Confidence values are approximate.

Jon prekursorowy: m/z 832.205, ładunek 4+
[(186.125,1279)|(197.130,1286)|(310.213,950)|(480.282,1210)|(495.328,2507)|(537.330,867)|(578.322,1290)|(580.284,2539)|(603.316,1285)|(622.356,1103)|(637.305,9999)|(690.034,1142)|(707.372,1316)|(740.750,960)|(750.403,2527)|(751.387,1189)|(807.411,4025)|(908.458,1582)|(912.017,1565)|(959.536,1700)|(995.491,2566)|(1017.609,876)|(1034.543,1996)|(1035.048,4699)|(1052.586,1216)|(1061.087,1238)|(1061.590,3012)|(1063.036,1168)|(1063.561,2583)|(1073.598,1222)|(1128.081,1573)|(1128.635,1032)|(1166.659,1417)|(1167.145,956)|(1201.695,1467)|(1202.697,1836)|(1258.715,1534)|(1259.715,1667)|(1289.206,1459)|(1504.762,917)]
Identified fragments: {"y7": 637.31, "y21^2+ isotope": 1035.05, "y9": 807.41, "b22^2+ isotope": 1061.59, "y11": 995.49, "y6": 580.28, "b5": 495.33, "y21^2+": 1034.54, "b13 isotope": 1202.70, "b14 isotope": 1259.72, "y10": 908.46, "b19^2+": 912.02, "b14": 1258.72, "b13": 1201.70, "PV internal": 197.13, "y13^2+": 603.32, "b2": 186.13, "b22^2+": 1061.09, "y21^3+": 690.03, "PVL internal": 310.21}
Possible peptides: {"GKPVLPGPAAALEGPPEKLPNSPLSTGLGGGYGAR": 0.90}
Mods: none; Molecular formula: C149H241N41O45; Protein match: Uncharacterized protein (TGME49_214140, S8EW31); Protein positions: 604-638; Organism: Toxoplasma gondii; Observed mass: 3324.791 Da

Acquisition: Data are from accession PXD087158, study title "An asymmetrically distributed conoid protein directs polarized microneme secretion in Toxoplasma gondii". The sample derives from Toxoplasma gondii ME49. Recorded for this sample: extract: streptavidin enrichment of biotinylated proteins, in-gel tryptic digest. The digest was prepared with trypsin.